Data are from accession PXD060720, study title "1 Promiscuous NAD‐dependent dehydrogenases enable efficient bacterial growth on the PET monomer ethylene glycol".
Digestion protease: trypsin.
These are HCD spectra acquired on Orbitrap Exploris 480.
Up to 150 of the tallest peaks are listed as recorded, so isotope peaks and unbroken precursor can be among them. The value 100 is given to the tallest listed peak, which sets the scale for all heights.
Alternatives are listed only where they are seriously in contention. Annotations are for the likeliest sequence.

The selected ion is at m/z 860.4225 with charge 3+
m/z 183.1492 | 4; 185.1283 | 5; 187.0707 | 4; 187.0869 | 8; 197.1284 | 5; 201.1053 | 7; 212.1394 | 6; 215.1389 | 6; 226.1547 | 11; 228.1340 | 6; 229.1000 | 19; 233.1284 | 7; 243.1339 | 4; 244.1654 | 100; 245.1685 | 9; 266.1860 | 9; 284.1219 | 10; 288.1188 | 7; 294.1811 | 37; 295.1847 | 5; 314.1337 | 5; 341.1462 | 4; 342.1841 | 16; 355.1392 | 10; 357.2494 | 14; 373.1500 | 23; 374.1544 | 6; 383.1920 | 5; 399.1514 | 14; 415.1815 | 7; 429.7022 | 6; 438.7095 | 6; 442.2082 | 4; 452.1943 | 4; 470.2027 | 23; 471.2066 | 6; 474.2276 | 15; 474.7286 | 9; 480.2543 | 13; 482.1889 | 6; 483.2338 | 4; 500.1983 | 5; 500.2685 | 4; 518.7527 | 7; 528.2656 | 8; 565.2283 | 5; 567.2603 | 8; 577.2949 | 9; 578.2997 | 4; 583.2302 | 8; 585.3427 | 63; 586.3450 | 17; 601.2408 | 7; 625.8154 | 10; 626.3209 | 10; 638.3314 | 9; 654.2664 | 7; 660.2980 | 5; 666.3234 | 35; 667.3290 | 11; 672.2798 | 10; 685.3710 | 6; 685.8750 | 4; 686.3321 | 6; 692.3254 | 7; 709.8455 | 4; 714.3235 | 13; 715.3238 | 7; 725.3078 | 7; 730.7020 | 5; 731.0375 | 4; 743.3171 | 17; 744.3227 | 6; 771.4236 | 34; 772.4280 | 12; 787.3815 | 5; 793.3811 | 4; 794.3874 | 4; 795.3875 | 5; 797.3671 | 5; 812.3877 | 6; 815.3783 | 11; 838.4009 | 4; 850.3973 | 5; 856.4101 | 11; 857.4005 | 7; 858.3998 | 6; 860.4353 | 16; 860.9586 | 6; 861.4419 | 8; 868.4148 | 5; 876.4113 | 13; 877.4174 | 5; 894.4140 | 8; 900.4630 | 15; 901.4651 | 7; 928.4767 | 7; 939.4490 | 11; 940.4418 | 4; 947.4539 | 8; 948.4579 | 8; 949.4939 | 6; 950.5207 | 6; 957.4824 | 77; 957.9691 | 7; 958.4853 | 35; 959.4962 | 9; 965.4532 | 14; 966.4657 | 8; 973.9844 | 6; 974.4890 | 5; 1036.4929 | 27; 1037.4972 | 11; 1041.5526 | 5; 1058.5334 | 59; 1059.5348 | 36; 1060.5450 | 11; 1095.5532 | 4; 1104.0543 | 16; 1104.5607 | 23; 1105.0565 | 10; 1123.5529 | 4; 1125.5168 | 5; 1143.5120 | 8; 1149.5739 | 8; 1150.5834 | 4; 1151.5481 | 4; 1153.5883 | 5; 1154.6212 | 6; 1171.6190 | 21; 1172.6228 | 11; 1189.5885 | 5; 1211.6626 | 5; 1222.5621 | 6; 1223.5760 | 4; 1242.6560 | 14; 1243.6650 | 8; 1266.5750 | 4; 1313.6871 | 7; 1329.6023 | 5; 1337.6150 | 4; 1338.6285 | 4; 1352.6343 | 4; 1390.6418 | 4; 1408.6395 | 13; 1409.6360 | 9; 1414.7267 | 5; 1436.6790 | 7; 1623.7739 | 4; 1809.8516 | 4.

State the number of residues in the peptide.
Residue count: 24.

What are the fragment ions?
244.1654 = y2; 357.2494 = y3; 585.3427 = y5; 771.4236 = y6; 900.4630 = y7; 957.4824 = y8; 1058.5334 = y9; 1171.6190 = y10; 1242.6560 = y11; 1313.6871 = y12; 1414.7267 = y13; 1104.0543 = y21²⁺; 187.0707 = b2; 373.1500 = b3; 470.2027 = b4; 567.2603 = b5; 666.3234 = b6; 1408.6395 = b14; 226.1547 = y2-H2O; 948.4579 = y18-H2O²⁺; 355.1392 = b3-H2O; 452.1943 = b4-H2O; 442.2082 = a4; 638.3314 = a6; 185.1283 = internal AL; 197.1284 = internal PV; 201.1053 = internal PM-CO; 215.1389 = internal LT; 229.1000 = internal PM; 284.1219 = internal PAD; 288.1188 = internal TGE; 294.1811 = internal PPV; 342.1841 = internal PML; 383.1920 = internal VPAD; 399.1514 = internal PADD; 415.1815 = internal WPM; 500.1983 = internal PADDT; 528.2656 = internal WPML; 577.2949 = internal PPVPAD; 245.1685 = y2 M+1; 295.1847 = internal PPV M+1; 374.1544 = b3 M+1; 471.2066 = b4 M+1; 578.2997 = internal PPVPAD M+1; 586.3450 = y5 M+1; 667.3290 = b6 M+1; 772.4280 = y6 M+1; 901.4651 = y7 M+1; 958.4853 = y8 M+1; 959.4962 = y8 M+2; 1059.5348 = y9 M+1; 1060.5450 = y9 M+2; 1104.5607 = y21²⁺ M+1; 1105.0565 = y21²⁺ M+2; 1172.6228 = y10 M+1; 1243.6650 = y11 M+1; 1409.6360 = b14 M+1

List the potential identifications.
ADWPPVPADDTTAALTGEWPMLPK
Estimated confidence: confident, 99%

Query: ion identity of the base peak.
The peak at m/z 244.1654 is the ion y2, which here means the last 2 residues (PK), charge 1+.